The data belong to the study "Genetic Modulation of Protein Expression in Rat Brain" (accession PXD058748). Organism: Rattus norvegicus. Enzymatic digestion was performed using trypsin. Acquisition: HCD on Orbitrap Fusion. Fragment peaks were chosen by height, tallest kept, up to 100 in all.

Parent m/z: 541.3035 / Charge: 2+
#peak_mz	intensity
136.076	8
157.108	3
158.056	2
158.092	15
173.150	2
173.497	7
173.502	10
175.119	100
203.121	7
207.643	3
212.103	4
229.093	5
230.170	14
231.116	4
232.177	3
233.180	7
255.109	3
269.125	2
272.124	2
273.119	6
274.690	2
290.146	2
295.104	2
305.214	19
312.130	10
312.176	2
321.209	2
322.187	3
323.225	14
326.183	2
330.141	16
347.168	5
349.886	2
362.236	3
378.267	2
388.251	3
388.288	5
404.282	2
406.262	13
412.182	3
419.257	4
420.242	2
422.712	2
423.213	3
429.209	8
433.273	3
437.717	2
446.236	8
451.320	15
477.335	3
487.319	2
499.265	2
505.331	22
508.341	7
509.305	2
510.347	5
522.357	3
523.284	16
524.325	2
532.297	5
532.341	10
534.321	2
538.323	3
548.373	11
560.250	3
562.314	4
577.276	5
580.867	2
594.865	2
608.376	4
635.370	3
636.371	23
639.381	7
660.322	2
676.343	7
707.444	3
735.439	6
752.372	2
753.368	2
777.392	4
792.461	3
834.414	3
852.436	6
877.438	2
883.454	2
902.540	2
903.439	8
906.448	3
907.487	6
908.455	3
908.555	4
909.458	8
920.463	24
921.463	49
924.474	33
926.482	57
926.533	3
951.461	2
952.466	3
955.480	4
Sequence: (+304.21)-TVMVGDR - very high
PTMs: a TMTpro tag on the N-terminus | Error: +0.2 ppm | Bonds covered: 6 of 6 | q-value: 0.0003 | Species: Rattus norvegicus | Observed mass: 1080.592 Da
Ion assignments:
175.12	y1
636.37	b3
505.33	b2
305.21	intact tag
330.14	y3-NH3
158.09	y1-NH3
406.26	b1
446.24	y4
429.21	y4-NH3
676.34	y6
735.44	b4
273.12	y2-NH3
907.49	b6
577.28	y5
347.17	y3
532.30	precursor-H2O^2
608.38	a3
792.46	b5
157.11	y1-H2O
477.34	a2
560.25	y5-NH3
707.44	a4
487.32	b2-H2O
272.12	int(VGD)
290.15	y2
378.27	a1